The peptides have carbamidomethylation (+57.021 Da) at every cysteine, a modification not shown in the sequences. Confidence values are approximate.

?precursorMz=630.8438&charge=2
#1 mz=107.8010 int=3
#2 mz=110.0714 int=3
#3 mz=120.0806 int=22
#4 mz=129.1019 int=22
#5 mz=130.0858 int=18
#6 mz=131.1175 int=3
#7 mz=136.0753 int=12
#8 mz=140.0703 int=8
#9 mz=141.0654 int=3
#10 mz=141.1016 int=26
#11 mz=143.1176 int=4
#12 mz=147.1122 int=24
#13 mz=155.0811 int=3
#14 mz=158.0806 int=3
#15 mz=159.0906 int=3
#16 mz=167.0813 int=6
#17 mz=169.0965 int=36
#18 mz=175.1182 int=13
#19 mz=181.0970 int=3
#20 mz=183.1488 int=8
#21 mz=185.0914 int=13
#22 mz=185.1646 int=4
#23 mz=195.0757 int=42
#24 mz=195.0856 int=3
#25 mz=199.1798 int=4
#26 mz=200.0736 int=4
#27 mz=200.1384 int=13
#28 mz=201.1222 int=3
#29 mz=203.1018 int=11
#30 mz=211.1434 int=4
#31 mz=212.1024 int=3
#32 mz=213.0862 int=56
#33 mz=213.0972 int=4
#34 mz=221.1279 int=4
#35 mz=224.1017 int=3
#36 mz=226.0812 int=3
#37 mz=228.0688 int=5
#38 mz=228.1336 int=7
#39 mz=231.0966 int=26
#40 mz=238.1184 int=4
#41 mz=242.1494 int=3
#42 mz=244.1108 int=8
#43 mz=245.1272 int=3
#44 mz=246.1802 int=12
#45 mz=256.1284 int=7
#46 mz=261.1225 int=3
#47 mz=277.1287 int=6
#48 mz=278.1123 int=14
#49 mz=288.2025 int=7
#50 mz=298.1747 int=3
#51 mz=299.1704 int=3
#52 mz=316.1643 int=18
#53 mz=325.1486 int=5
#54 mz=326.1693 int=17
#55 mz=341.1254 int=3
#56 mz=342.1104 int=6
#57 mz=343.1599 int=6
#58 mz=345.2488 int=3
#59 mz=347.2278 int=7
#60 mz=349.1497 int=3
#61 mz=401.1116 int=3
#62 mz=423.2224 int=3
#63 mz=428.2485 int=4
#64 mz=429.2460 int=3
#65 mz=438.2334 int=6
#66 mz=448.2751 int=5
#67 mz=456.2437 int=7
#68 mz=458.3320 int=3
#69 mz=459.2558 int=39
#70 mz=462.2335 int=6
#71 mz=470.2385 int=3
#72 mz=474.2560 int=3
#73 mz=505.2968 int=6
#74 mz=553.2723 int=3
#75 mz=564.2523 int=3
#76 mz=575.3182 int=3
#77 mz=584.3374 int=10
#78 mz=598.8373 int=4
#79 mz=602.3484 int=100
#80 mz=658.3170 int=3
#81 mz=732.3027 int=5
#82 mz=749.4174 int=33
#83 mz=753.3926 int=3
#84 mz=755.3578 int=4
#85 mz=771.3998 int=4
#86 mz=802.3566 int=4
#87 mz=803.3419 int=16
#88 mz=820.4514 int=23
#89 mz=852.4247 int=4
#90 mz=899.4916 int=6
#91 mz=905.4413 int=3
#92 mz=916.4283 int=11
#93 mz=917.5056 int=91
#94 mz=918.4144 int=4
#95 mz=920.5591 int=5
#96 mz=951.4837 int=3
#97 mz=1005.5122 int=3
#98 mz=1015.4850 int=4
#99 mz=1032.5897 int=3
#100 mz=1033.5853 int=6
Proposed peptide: ETIPAFPGTSLK (99%)
Mods: none
Share of listed intensity explained: 63%
Bond coverage: 9 of 11
Residues whose order the peaks leave open: E1-T2, S10-L11
Peaks accounted for: {"y6": 602.35, "y9": 917.51, "b2-H2O": 213.09, "y9^2": 459.26, "int(PA)": 169.10, "y7": 749.42, "b2": 231.10, "int(PA-CO)": 141.10, "y1": 147.11, "y8": 820.45, "y1-H2O": 129.10, "immonium F": 120.08, "y1-NH3": 130.09, "int(PAF)": 316.16, "b3-H2O": 326.17, "a2": 203.10, "y6-H2O": 584.34, "int(IP-CO)": 183.15, "int(PGT)": 256.13, "int(PGTSL)": 456.24, "y3": 347.23, "int(PGTS)": 343.16, "y5": 505.30, "y9-H2O": 899.49, "y4": 448.28, "int(PGT-H2O)": 238.12, "int(IP)": 211.14, "int(PAFPG)": 470.24, "b4-H2O": 423.22, "int(SL)": 201.12, "int(FP)": 245.13, "int(PG)": 155.08, "int(IPAF)": 429.25}

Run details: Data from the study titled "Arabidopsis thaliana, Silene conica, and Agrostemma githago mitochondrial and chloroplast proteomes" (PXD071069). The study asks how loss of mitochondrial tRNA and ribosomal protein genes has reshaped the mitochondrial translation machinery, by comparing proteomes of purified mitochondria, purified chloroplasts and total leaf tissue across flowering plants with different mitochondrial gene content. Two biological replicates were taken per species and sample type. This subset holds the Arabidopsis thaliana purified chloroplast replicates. Sample details: organism: Arabidopsis thaliana; strain: Col-0; material: purified chloroplasts from rosette leaves; time: about 9 weeks after sowing; medium: potting mix, short day (10 h light); extract: PreOmics iST lysis, S-trap tryptic digest. Cleaved with trypsin. For these measurements the instrument was Q Exactive HF and fragmentation was done by HCD.